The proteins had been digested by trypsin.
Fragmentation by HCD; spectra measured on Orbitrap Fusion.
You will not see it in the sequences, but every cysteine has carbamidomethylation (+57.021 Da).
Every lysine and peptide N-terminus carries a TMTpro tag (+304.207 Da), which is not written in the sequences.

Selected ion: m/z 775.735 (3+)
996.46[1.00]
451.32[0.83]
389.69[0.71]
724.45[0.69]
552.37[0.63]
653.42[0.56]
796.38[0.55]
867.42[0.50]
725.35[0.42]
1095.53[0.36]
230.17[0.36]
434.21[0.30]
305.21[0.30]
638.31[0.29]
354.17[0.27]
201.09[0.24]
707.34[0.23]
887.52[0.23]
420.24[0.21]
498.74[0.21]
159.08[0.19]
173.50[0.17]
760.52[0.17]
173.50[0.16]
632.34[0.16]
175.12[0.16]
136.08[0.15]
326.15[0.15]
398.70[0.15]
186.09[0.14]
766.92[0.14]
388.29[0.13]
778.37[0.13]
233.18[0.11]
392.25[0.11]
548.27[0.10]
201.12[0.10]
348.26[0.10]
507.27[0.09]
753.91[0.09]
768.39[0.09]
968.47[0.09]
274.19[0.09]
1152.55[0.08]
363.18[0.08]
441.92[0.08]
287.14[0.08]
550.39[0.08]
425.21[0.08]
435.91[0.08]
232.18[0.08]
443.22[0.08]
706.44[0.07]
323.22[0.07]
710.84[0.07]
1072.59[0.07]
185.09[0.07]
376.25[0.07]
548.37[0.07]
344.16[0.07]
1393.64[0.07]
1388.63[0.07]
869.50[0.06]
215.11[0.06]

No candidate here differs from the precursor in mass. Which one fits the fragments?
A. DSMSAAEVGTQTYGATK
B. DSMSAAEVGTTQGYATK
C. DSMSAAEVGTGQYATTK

DSMSAAEVGTGQYATTK, listed as C.

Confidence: 0.99
Peak identities: 451.32 (y1) | 552.37 (y2) | 653.42 (y3) | 724.45 (y4) | 887.52 (y5) | 1072.59 (y7) | 420.24 (b1) | 507.27 (b2) | 638.31 (b3) | 725.35 (b4) | 796.38 (b5) | 867.42 (b6) | 996.46 (b7) | 1095.53 (b8) | 1152.55 (b9) | 706.44 (y4-18) | 869.50 (y5-18) | 707.34 (b4-18) | 778.37 (b5-18) | 392.25 (a1) | 768.39 (a5) | 968.47 (a7) | 159.08 (SA internal) | 186.09 (GQ internal) | 201.09 (AE internal) | 287.14 (TGQ internal) | 344.16 (GTGQ internal) | 136.08 (immonium Y) | 305.21 (whole tag)